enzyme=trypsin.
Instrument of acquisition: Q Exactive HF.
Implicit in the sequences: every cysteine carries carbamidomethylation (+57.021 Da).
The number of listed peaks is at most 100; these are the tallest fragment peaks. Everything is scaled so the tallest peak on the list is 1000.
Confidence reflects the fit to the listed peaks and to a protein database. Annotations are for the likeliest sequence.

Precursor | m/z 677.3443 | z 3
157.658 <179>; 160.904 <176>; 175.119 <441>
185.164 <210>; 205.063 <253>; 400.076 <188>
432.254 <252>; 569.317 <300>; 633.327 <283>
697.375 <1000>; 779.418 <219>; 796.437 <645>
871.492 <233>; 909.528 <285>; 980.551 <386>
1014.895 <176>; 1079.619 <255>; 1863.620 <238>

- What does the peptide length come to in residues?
  19 residues in total.

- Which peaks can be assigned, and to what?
  175.12 = y1, 205.06 = b2, 432.25 = y4, 569.32 = y5, 697.38 = y7, 779.42 = y8-NH3, 796.44 = y8, 909.53 = y9, 980.55 = y10, 1079.62 = y11

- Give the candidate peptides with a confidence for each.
  M[Oxidation]GFNDQEIVALVGAHSLGR
Estimated probability: 99%